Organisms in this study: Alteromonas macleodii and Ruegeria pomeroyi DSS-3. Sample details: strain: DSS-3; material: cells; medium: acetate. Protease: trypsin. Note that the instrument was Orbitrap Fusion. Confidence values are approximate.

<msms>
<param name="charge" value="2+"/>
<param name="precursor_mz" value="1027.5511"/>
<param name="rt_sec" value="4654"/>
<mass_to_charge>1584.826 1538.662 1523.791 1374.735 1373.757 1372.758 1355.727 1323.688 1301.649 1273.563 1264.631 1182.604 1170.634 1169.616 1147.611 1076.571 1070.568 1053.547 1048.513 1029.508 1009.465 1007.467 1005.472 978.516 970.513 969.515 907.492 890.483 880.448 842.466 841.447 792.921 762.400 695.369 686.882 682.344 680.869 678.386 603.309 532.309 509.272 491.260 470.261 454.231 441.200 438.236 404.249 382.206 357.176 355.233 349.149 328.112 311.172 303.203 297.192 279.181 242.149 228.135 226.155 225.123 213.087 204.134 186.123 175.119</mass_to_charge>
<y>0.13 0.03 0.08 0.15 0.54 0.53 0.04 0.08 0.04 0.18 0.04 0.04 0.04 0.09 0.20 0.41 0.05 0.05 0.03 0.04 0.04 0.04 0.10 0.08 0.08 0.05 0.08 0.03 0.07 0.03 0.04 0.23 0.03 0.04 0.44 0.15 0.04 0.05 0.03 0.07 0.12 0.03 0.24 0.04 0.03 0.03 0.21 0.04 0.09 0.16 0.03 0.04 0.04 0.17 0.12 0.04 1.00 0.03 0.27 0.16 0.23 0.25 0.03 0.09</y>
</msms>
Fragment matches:
242.149  b2+
1373.757  y13+ isotope
1372.758  y13+
686.882  y13++
1076.571  y10+
226.155  int. PK
204.134  y2+
470.261  b4+
213.087  int. DP
792.921  y15++
404.249  y4+
1147.611  y11+
303.203  y3+
225.123  b2-NH3+
355.233  b3+
682.344  b6+
1584.826  y15+
509.272  int. PDPKA
297.192  int. PKA
357.176  int. QID
978.516  b9+
907.492  b8+
880.448  y8+
532.309  y5+
311.172  int. PVN
1355.727  y13-NH3+
328.112  int. DPD
454.231  int. QIDP
382.206  int. APVN
695.369  y6+
438.236  int. PDPK
349.149  int. NAY
186.123  y2-H2O+
441.200  int. IDPD
Suggested sequence: IQIDPDPKAPVNAYQTVGK
Reliability: 0.99
Could also be: nothing close
Elemental formula: C92H148N24O29
Intensity explained: 79%
Source protein: Peptidase, M48 family (SPO0939, Q5LUW3)
Residues: 74-92
Neutral mass: 2053.088 Da
Order not fixed by the main ion series: I1-Q2, P5-D6, P7-K8, P10-V11, N12-A13, G18-K19